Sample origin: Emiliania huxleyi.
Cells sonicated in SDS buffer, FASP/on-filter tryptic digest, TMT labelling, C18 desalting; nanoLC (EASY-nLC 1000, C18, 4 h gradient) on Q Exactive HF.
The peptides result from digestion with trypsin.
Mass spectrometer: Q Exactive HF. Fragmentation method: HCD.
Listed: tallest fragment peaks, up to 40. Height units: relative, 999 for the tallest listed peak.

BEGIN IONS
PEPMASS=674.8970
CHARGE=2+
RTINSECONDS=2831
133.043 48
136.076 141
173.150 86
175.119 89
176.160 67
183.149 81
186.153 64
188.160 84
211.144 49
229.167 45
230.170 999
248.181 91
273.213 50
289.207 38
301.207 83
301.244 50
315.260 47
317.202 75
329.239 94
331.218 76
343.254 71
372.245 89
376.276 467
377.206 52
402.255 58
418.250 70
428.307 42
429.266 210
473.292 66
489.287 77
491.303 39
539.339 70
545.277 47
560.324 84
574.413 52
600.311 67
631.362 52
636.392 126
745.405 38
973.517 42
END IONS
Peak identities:
y1	376.28
y2	491.30
b1	317.20
b2	418.25
b3	489.29
b4	560.32
b5	631.36
b6	745.41
b8	973.52
y2-H2O	473.29
a1	289.21
cleaved tag	230.17
Putative IDs: {"[TMT6plex]-STAAANLDK[TMT6plex]": "confident"}
Modified residues: a TMT 6/10/11-plex tag on the N-terminus and a TMT 6/10/11-plex tag on K9
Chemical formula: C52[13C]8H103N13[15N]2O19
Mass error: +2.3 ppm
Bond coverage: 8 of 8
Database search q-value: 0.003
Cleavage: one end was not made by the enzyme
Order not fixed by the main ion series: none